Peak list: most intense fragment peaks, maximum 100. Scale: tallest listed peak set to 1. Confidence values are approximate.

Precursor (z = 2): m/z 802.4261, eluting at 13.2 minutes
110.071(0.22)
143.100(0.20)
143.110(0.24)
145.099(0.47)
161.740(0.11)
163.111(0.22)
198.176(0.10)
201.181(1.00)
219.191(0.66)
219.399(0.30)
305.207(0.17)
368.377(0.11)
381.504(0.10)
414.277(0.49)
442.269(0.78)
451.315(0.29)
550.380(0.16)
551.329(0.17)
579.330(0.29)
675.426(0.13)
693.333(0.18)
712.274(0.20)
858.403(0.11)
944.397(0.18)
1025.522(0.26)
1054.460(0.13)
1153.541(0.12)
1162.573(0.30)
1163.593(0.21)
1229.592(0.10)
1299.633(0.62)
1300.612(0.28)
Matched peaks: b1 at 442.269, a1 at 414.277, y7 at 1162.573, b2 at 579.330, y1 at 451.315, y6 at 1025.522, immonium H at 110.071, a2 at 551.329, y2 at 550.380, b6 at 1054.460, b7 at 1153.541
Interpretation: [iTRAQ8plex]-HHGEC[Carbamidomethyl]EVK[iTRAQ8plex]
P(correct): 90%
PTMs: an iTRAQ 8-plex tag on the N-terminus, carbamidomethylation on C5 and an iTRAQ 8-plex tag on K8 | Elemental formula: C54[13C]14H110N20[15N]2O20S | Explained intensity: 36% | Backbone bonds with an ion: 4 of 7 | Observed mass: 1602.838 Da

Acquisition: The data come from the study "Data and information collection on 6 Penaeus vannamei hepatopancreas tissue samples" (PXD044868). Species: Penaeus vannamei. Hepatopancreas protein extraction, iTRAQ labelling of pooled subgroups (3 per group), LC-MS/MS on a Q Exactive HF. Experimental condition: material: hepatopancreas; treatment: white spot syndrome virus infection; time: 12 h post infection. Enzyme used for proteolysis: trypsin. Source instrument: Q Exactive HF.